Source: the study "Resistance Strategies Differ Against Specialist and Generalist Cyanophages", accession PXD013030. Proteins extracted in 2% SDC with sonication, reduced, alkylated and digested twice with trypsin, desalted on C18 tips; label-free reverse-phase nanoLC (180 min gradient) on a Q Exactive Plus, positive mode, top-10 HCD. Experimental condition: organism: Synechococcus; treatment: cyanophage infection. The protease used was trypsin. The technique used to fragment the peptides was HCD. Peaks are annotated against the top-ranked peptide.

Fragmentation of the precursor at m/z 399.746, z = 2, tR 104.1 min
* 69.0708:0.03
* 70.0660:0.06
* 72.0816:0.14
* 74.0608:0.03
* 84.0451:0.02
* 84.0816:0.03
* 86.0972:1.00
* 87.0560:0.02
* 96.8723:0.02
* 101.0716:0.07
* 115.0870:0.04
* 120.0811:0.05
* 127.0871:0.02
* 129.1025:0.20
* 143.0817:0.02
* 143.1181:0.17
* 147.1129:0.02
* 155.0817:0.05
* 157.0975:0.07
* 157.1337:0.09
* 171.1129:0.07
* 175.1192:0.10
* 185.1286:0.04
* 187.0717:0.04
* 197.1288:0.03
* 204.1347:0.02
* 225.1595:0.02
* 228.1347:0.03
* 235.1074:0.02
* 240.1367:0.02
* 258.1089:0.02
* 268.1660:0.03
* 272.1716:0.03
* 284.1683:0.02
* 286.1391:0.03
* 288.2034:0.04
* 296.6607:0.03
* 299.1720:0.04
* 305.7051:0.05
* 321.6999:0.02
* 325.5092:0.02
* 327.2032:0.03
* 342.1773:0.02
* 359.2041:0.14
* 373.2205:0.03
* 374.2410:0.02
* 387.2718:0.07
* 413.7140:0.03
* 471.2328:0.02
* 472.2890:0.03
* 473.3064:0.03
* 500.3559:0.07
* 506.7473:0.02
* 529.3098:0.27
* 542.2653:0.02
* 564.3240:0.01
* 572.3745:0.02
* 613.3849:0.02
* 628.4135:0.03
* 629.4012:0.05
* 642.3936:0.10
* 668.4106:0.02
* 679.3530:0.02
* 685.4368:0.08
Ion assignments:
175.12	y_1
359.20	y_3
472.29	y_4
529.31	y_5
642.39	y_6
321.70	y_6^2
157.10	b_2
327.20	b_4
342.18	y_3-NH3
228.13	y_4-NH3^2
129.10	a_2
143.12	IG-CO internal
171.11	IG internal
268.17	GLP internal
70.07	imm. P
72.08	imm. V
86.10	imm. L/I
Best match: GVIGLPSR
Estimated confidence: 98%
Alternative assignments: none found
Elemental formula: C35H63N11O10; Monoisotopic mass: 797.4759 Da; Backbone bonds with an ion: 5 of 7; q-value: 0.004; Residues the ladder does not order: G1-V2, P6-S7